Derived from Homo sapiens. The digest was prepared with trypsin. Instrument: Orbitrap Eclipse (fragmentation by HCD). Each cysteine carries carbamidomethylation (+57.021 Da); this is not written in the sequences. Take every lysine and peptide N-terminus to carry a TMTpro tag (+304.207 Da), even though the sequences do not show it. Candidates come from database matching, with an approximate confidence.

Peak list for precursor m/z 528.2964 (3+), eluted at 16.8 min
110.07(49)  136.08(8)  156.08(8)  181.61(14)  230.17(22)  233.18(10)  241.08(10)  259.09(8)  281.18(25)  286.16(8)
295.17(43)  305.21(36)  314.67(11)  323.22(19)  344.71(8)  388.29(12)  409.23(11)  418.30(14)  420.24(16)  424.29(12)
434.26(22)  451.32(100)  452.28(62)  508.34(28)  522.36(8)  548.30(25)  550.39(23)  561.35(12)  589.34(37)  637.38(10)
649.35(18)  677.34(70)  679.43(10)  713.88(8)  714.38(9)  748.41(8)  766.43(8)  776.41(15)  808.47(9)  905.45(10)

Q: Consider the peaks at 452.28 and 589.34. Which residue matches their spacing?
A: Gap of 137.06 observed, consistent with residue mass 137.06 for histidine (H).

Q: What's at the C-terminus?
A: Residue: lysine (K).

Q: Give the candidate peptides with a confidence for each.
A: FHVEEEGK
Probability: 99%

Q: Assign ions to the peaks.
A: 451.32 (y1), 508.34 (y2), 637.38 (y3), 766.43 (y4), 452.28 (b1), 589.34 (b2), 295.17 (b2^2), 344.71 (b3^2), 409.23 (b4^2), 748.41 (y4-H2O), 424.29 (a1), 561.35 (a2), 241.08 (int EE-H2O), 259.09 (int EE), 110.07 (imm. H), 305.21 (intact tag)

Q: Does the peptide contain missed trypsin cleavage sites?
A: Missed sites: 0.

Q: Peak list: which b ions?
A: b1, b2, b3 and b4.

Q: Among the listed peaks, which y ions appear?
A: y1, y2, y3 and y4.